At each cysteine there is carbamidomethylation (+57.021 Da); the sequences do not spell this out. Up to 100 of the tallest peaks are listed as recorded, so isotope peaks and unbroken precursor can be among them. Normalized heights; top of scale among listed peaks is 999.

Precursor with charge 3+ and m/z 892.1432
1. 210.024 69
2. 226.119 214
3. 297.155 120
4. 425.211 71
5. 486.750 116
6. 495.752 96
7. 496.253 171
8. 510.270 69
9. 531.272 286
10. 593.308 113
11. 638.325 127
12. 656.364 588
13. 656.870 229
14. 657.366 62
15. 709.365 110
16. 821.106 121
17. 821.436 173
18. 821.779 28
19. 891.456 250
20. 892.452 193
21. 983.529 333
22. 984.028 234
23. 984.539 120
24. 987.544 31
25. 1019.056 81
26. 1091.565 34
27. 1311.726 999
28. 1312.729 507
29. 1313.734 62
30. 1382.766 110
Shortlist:
#1 AAAPQAQAPAAATTAAPGAVDEAAGKAVVK (confidence 0.60)
Fragment matches: 1311.73 = y14, 656.36 = y14^2, 1312.73 = y14 M+1, 983.53 = y22^2, 984.03 = y22^2 M+1, 656.87 = y14^2 M+1, 226.12 = internal-PQ, 821.44 = y27^3 M+1, 496.25 = internal-PQAQA, 638.33 = b7, 821.11 = y27^3, 984.54 = y22^2 M+2, 297.16 = internal-APQ, 593.31 = internal-PQAQAP, 1382.77 = y15, 709.37 = b8, 1019.06 = y23^2, 425.21 = internal-PQAQ, 510.27 = b6, 1313.73 = y14 M+2, 657.37 = y14^2 M+2, 987.54 = y10

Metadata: The biological material was derived from Pseudomonas putida KT2440. Cells grown in M9 glucose + casamino acids to mid-log (OD580 ~1.0); whole-cell proteome trypsin digested; label-free LC-MS/MS on Agilent 1200 nanoLC with LTQ Orbitrap XL; MaxQuant/Perseus quantification. The sample: strain: PaW85 (KT2440 isogenic); material: whole cells; genotype: truA deletion; medium: M9 glucose + casamino acids; time: mid-log phase. Proteolytic enzyme: trypsin. Recorded on LTQ Orbitrap XL.